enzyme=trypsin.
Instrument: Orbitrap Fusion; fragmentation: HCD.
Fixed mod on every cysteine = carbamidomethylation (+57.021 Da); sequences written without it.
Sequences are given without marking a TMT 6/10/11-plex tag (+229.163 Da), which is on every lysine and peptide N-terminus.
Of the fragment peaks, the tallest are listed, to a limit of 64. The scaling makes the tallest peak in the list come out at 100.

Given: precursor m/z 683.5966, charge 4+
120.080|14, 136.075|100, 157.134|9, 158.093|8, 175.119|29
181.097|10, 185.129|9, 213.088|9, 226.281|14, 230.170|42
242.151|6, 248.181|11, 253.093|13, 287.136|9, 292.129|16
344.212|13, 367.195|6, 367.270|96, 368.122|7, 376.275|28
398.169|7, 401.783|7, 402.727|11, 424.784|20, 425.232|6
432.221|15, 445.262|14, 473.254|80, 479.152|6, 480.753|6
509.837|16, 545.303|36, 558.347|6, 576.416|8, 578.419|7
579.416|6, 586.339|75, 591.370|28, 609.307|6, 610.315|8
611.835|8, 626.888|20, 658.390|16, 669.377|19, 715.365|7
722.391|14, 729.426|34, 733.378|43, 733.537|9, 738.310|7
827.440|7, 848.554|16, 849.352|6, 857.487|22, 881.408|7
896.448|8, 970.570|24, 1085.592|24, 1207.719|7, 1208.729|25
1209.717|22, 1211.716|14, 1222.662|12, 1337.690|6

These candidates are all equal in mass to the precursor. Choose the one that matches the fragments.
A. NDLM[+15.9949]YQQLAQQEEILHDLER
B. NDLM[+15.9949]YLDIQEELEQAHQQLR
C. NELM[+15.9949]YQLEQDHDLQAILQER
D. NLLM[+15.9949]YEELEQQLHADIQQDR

C, sequence NELM[+15.9949]YQLEQDHDLQAILQER. The matched b and y ions number 2 for A, 2 for B, 17 for C and 2 for D.

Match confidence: near certain, 99%
Explained peaks: 136.075 (imm(Y)), 157.134 (AI-CO internal), 158.093 (y1-NH3), 175.119 (y1), 185.129 (AI internal), 230.170 (tag ion), 242.151 (QL internal), 253.093 (DH internal), 287.136 (y2-NH3), 292.129 (YQ internal), 344.212 (b1), 368.122 (DHD internal), 432.221 (y3), 445.262 (a2), 473.254 (b2), 545.303 (y4), 558.347 (a3), 586.339 (b3), 611.835 (y10^2+), 658.390 (y5), 669.377 (b4-CH4SO), 715.365 (b4-H2O), 729.426 (y6), 733.378 (b4), 857.487 (y7), 881.408 (b12^2+), 896.448 (b5), 970.570 (y8), 1085.592 (y9), 1222.662 (y10), 1337.690 (y11)